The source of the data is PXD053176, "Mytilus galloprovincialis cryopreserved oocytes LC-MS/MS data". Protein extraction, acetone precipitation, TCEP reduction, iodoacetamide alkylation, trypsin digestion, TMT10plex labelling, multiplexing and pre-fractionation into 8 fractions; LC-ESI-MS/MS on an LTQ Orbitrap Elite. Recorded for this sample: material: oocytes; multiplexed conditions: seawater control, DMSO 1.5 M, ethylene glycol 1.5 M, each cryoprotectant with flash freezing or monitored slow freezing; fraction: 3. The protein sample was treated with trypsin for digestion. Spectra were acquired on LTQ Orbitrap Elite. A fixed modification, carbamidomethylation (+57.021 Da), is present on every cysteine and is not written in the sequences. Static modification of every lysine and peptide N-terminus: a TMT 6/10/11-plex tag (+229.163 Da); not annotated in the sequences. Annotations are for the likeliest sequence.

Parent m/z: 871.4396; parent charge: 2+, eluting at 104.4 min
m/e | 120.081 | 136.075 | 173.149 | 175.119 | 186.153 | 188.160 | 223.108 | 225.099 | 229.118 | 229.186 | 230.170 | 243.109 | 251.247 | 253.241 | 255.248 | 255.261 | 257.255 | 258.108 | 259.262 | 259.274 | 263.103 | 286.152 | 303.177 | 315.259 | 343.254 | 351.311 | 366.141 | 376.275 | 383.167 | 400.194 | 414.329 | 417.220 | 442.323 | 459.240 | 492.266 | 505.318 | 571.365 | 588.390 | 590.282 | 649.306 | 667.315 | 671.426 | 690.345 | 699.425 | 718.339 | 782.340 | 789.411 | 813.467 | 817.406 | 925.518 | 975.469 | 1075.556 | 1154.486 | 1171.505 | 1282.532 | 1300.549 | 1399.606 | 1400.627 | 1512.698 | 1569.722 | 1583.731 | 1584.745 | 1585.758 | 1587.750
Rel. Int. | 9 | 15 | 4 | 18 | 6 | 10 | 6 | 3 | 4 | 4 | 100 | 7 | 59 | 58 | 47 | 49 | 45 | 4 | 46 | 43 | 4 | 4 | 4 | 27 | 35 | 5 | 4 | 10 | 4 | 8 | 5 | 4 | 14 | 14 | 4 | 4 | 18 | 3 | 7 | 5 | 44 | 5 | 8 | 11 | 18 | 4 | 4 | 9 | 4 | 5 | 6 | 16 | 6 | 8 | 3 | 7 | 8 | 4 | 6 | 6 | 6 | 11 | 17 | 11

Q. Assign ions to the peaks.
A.
ion	m/z
Imm-F	120.081
Imm-Y	136.075
y1	175.119
tag ion	230.170
y2-NH3	286.152
y2	303.177
a1	315.259
b1	343.254
y6-NH3²⁺	383.167
y3-NH3	400.194
a2	414.329
y3	417.220
b2	442.323
b3	571.365
y5-H2O	649.306
y5	667.315
a4	671.426
b4	699.425
y6	782.340
b5	813.467
b7	1075.556
y9-NH3	1154.486
y9	1171.505
y10-H2O	1282.532
y10	1300.549
y11	1399.606

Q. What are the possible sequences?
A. LVEQNFDSYNQR
Assignment confidence: 99%
Not ruled out: none found
Probably mixed in: GGDMQVGTYVEK (2+, m/z 871.46): y1 376.275, b3 459.240, y2 505.318, b4 590.282, b5 718.339, b6 817.406, y6 925.518, b8 975.469